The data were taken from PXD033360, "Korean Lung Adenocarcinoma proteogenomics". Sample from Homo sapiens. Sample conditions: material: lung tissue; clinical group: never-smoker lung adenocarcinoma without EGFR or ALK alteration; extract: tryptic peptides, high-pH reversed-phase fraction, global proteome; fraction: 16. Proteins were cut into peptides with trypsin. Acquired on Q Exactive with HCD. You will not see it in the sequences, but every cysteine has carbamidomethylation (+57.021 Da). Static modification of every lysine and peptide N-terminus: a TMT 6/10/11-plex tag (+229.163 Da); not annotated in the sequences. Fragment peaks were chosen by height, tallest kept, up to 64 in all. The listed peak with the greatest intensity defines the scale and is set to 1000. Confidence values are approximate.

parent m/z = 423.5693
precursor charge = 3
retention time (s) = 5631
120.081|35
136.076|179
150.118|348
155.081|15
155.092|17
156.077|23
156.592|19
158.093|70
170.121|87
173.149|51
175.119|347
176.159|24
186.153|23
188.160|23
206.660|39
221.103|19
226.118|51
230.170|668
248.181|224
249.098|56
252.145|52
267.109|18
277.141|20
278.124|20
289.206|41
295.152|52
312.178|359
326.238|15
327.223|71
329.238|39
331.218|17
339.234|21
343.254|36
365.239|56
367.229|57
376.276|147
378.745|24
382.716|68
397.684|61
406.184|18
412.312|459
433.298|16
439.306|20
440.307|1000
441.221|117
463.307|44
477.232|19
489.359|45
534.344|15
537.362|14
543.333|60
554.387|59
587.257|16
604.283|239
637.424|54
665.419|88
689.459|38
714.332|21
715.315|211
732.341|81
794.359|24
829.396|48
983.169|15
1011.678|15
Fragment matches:
* 136.076 = imm Y
* 156.592 = y2^2
* 158.093 = y1-17
* 175.119 = y1
* 226.118 = internal PQ
* 230.170 = whole tag
* 249.098 = internal EH-18
* 267.109 = internal EH
* 295.152 = y2-17
* 312.178 = y2
* 327.223 = b1
* 412.312 = a2
* 440.307 = b2
* 441.221 = y3
* 537.362 = b3
* 587.257 = y4-17
* 604.283 = y4
* 637.424 = a4
* 665.419 = b4
* 714.332 = y5-18
* 715.315 = y5-17
* 732.341 = y5
* 829.396 = y6
Plausible peptides:
#1 PLPQYEHR: 0.99
Modifications: only the fixed ones | Matched intensity: 68% | Cleavages seen: 7 of 7 | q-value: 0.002 | From protein: Antigen peptide transporter 1 (TAP1, Q03518) | Position in protein: 568-575 | Species: Homo sapiens | Neutral mass: 1267.686 Da | Residues whose order the peaks leave open: none